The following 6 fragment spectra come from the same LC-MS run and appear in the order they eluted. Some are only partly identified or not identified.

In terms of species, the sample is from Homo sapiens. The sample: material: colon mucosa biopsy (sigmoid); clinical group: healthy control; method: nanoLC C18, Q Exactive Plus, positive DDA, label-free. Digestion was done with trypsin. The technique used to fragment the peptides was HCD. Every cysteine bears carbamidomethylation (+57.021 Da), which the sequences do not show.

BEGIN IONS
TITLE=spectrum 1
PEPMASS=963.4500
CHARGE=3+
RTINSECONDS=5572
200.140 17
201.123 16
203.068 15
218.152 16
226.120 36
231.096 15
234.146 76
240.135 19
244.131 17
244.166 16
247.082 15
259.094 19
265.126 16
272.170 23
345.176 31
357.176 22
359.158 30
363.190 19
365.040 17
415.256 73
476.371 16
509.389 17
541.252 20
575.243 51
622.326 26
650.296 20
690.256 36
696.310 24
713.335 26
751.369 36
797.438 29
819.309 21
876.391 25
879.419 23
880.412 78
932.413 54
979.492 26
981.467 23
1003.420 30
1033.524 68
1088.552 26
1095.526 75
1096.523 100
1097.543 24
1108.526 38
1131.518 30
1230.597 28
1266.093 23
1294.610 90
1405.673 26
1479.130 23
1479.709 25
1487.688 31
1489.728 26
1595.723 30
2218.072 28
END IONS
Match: KDDTDDEIAKYDGKWEVEEMKESK
Estimated confidence: 0.99
Theoretical neutral mass: 2887.3069 Da
Order not fixed by the main ion series: K1-D2, T4-D6, I8-A9, Y11-D12, G13-K14, M20-K21, S23-K24
Labelled peaks: 200.14: internal-AK | 226.12: b2-H2O | 234.15: y2 | 244.13: b2 | 259.09: internal-EE | 345.18: y3-H2O | 359.16: b3 | 363.19: y3 | 622.33: y5 | 690.26: b6 | 696.31: b12-H2O++ | 751.37: y6 | 819.31: b7 | 879.42: y14++ | 880.41: y7 | 979.49: y8 | 1003.42: b9 | 1108.53: y9 | 1131.52: b10 | 1294.61: y10 | 1405.67: y11-NH3 | 1479.71: y12

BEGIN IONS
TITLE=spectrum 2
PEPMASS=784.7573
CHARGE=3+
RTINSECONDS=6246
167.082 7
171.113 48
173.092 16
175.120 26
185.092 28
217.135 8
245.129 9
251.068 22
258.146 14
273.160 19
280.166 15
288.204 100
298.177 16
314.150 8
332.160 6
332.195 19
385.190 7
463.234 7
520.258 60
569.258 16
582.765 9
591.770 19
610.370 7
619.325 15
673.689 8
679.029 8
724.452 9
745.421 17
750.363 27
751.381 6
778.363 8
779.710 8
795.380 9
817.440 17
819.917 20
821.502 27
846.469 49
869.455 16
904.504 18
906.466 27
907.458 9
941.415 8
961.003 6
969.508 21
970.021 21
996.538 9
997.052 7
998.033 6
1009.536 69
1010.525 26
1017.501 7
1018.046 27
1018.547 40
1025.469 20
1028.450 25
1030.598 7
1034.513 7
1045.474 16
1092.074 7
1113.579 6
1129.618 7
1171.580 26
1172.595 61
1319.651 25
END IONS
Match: AVFPSIVGRPRHQ(deam)GVMVGMGQK
Estimated confidence: 0.80
Also possible: AVFPSIVGRPR(cit)HQGVMVGMGQK (0.10)
Labelled peaks, taking the likeliest candidate: 171.11: b2 | 258.15: y2-NH3 | 280.17: internal-PSI-H2O | 298.18: internal-PSI | 314.15: internal-FPS-H2O | 332.16: internal-FPS | 332.20: y3 | 463.23: y4 | 520.26: y5 | 610.37: internal-PSIVGR | 619.33: y6 | 679.03: y19+++ | 750.36: y7 | 819.92: y15++ | 869.46: y16++ | 906.47: y9 | 961.00: y18-NH3++ | 969.51: y18++ | 1009.54: y19-NH3++ | 1018.05: y19++ | 1018.55: y19++ iso1

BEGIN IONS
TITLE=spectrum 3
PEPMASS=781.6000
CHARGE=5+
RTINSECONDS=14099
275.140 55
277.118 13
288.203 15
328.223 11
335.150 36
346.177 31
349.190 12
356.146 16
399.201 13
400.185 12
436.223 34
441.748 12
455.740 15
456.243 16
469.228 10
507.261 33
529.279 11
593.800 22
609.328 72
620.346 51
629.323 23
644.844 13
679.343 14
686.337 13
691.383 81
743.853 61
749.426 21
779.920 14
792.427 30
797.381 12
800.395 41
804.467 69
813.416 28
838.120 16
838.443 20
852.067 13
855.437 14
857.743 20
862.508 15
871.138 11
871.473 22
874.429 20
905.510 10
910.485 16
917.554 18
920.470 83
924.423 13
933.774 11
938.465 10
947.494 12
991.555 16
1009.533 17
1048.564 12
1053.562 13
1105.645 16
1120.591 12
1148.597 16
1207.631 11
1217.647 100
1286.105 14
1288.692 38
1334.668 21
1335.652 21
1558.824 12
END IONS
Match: YGVKPHDIFEANDLFENTNHTQVQSTLLALASMAK selected as M+1
Estimated confidence: 0.90
Theoretical neutral mass: 3901.9309 Da
Order not fixed by the main ion series: Y1-D7, F15-E16, N17-Q22, S25-T26, M33-K35
Labelled peaks: 328.22: internal-TLL | 349.19: y3 | 399.20: b7++ | 436.22: y4 | 455.74: b8++ | 456.24: b8++ iso1 | 507.26: y5 | 529.28: b9++ | 593.80: b10++ | 620.35: y6 | 629.32: b11++ | 686.34: b12++ | 691.38: y7 | 743.85: b13++ | 800.40: b14++ | 804.47: y8 | 857.74: b22+++ | 910.49: b8 | 917.55: y9 | 938.47: b16++ | 1105.65: y11 | 1286.11: b22++ | 1335.65: b23++

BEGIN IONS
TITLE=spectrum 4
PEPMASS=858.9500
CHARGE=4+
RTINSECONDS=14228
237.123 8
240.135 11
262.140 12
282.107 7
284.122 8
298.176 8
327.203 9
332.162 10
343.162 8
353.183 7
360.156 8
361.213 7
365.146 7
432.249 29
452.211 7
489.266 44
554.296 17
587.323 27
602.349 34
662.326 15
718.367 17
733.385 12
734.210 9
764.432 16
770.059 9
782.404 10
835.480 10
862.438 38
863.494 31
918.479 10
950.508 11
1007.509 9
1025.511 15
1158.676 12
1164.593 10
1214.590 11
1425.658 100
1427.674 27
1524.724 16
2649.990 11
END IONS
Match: ILPN(deam)KVDPLVSLMMVEKVPDSTYEMIGGLDK
Estimated confidence: 0.75
Also possible: ILPNKVDPLVSLMMVEKVPDSTYEMIGGLDK selected as M+1 (0.15)
Labelled peaks, taking the likeliest candidate: 262.14: y2 | 332.16: internal-SLM | 343.16: internal-GGLD | 360.16: internal-MVE | 432.25: y4 | 489.27: y5 | 602.35: y6 | 733.39: y7 | 764.43: b7-NH3 | 862.44: y8 | 1025.51: y9 | 1425.66: y13 | 1524.72: y14

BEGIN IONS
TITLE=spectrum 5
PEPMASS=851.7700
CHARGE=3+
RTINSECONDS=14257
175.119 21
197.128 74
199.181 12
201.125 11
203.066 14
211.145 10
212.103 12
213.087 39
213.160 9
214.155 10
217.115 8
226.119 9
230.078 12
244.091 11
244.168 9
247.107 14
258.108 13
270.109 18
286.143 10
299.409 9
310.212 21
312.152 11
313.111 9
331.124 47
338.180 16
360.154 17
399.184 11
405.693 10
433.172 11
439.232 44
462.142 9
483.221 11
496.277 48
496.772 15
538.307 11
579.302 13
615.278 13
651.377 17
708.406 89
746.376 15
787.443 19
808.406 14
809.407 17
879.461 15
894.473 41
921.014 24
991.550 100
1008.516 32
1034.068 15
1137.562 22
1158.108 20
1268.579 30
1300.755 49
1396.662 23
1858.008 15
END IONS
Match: (carb)-IDLIAIADFAAGAMENWGLVTYR
Estimated confidence: 0.90
Theoretical neutral mass: 2552.2733 Da
Order not fixed by the main ion series: I1-A11, G12-M14
Labelled peaks: 175.12: y1 | 338.18: y2 | 439.23: y3 | 538.31: y4 | 651.38: y5 | 708.41: y6 | 894.47: y7 | 1008.52: y8 | 1137.56: y9 | 1396.66: y12

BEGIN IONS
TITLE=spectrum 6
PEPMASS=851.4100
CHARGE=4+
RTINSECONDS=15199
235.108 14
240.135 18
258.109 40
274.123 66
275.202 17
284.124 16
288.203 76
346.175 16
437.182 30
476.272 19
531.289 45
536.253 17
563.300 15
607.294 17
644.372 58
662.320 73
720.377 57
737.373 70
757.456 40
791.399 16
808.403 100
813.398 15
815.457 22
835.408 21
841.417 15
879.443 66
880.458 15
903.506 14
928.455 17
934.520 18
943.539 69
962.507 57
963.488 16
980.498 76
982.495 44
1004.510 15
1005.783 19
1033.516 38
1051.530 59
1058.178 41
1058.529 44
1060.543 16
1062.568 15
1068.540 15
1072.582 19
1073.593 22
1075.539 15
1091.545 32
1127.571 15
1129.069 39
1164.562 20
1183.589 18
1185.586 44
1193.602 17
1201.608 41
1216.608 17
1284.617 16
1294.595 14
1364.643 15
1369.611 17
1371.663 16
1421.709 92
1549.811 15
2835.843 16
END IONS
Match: MVSDINN(deam)GWQHLEQAEKGYEEWLLNEIR
Estimated confidence: 0.45
Also possible: MVSDIN(deam)NGWQHLEQAEKGYEEWLLNEIR (0.30); MVSDINNGWQHLEQAEKGYEEWLLNEIR selected as M+1 (0.05); MVSDINNGWQ(deam)HLEQAEKGYEEWLLNEIR (0.05)
Labelled peaks, taking the likeliest candidate: 288.20: y2 | 531.29: y4 | 644.37: y5 | 757.46: y6 | 943.54: y7 | 1051.53: y17-H2O++ | 1058.18: y26+++ | 1060.54: y17++ | 1072.58: y8 | 1073.59: y8 iso1 | 1129.07: y18++ | 1201.61: y9 | 1421.71: y11 | 1549.81: y12